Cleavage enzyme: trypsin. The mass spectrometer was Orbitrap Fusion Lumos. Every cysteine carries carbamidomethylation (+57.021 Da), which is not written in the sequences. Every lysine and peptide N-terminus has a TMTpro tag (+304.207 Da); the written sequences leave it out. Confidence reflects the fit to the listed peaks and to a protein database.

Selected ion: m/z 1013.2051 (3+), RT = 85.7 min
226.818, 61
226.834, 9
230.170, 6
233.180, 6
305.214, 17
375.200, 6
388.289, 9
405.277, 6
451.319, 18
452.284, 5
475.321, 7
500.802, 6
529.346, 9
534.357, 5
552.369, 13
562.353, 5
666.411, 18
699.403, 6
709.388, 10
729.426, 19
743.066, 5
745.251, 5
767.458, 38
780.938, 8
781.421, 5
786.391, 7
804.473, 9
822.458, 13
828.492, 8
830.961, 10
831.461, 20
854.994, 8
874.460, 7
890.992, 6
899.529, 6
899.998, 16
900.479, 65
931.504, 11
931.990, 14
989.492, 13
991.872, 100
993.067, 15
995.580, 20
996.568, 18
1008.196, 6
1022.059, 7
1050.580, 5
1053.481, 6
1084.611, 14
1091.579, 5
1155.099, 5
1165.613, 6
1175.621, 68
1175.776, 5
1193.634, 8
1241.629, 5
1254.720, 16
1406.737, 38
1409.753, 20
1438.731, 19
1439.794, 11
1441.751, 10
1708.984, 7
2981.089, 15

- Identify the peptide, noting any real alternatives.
  GLSM[Oxidation]GGDDYLTKPFAMAELQIR
Confidence in the match: 0.99

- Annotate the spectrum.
  529.346 → y_4+
729.426 → y_6+
931.504 → y_8+
1175.621 → y_10+
804.473 → y_11++
1708.984 → y_12+
854.994 → y_12++
993.067 → y_14++
1050.580 → y_15++
475.321 → b_2+
562.353 → b_3+
709.388 → b_4+
1053.481 → b_8+
931.990 → b_12++
1155.099 → b_16++
874.460 → b_7-CH4SO+
989.492 → b_8-CH4SO+
534.357 → a_3+
991.872 → p-CH4SO+++
305.214 → cleaved tag

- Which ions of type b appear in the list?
  b2, b3, b4, b8, b12 and b16.

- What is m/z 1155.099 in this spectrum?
  That peak, m/z 1155.099, is b_16++: the first 16 residues (GLSMGGDDYLTKPFAM), charge 2+.

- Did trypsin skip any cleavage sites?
  None present.

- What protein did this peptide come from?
  Two component response regulator (ragA, Q6MHZ0), residues 90 to 111.